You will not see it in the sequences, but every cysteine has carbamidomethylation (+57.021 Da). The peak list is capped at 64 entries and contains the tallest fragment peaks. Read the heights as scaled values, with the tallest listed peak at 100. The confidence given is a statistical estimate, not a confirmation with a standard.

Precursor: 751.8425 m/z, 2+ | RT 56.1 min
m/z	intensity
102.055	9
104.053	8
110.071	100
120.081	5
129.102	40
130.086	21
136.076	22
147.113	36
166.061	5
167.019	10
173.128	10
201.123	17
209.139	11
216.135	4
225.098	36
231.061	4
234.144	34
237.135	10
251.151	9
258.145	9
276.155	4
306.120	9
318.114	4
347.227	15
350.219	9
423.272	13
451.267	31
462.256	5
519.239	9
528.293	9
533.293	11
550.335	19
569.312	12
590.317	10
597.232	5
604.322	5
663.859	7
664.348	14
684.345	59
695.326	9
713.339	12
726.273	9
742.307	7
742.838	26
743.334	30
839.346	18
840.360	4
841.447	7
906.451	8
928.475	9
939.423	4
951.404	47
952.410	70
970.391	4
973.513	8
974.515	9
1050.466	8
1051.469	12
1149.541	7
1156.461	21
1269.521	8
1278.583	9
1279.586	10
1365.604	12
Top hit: HSEQDELMADISK 85%
PTMs: none
Monoisotopic mass: 1501.6719 Da
Error: -0.9 ppm
Precursor neutral mass: 1501.670 Da
Fragment annotation:
y1 147.113
y2 234.144
y3 347.227
y4 462.256
y5 533.293
y8 906.451
y10 1149.541
y11 1278.583
y12 1365.604
b2 225.098
b5 597.232
b6 726.273
b7 839.346
b8 970.391
b10 1156.461
b11 1269.521
y1-H2O 129.102
y1-NH3 130.086
y2-H2O 216.135
prec-H2O++ 742.838
prec-NH3++ 743.334
int. IS-CO 173.128
int. IS 201.123
int. MAD 318.114
immonium E 102.055
immonium M 104.053
immonium H 110.071
y11 iso1 1279.586

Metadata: Biological source: Homo sapiens. The sample: method: Q Exactive, LC-MS/MS. Digestion protease: trypsin. Fragmentation method: HCD.